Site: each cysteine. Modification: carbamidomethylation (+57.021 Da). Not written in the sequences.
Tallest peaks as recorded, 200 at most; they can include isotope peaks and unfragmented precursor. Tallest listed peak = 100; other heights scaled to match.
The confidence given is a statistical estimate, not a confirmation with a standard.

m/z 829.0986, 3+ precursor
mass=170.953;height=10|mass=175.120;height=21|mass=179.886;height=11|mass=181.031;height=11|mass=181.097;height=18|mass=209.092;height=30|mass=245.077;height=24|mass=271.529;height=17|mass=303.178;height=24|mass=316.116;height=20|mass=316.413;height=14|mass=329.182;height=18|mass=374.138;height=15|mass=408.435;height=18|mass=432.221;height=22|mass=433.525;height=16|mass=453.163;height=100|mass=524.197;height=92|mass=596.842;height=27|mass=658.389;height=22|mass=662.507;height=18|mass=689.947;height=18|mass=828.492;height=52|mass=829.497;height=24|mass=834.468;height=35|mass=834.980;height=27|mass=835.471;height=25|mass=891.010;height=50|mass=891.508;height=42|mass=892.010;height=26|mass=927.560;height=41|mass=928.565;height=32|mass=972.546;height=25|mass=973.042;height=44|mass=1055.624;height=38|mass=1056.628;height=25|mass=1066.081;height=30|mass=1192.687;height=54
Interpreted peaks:
175.120 → y1+
209.092 → b2-H2O+
245.077 → int(ED)
303.178 → y2+
316.116 → int(EDA)
329.182 → int(LSQ)
432.221 → y3+
453.163 → b4-H2O+
524.197 → b5-H2O+
596.842 → y10++
658.389 → y5+
834.468 → y14++
891.010 → y15++
891.508 → y15++ isotope
892.010 → y15++ 2nd isotope
927.560 → y8+
928.565 → y8+ isotope
972.546 → y16++
973.042 → y16++ isotope
1055.624 → y9+
1056.628 → y9+ isotope
1192.687 → y10+
Sequence: EPEDAYLSQLFHQVAVLLEQR
Probability correct: 99%
Elemental formula: C112H173N29O35
Calculated mass: 2484.2649 Da
Error: +3.7 ppm
Bond coverage: 10 of 20
Measured neutral mass: 2484.274 Da
Order not shown by the fragments: E1-A5, S8-F11, V14-V16

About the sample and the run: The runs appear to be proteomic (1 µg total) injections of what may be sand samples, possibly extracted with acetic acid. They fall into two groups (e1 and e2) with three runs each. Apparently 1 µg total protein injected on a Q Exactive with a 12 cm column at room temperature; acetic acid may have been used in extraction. The digesting enzyme was trypsin. Which fragmentation method? HCD.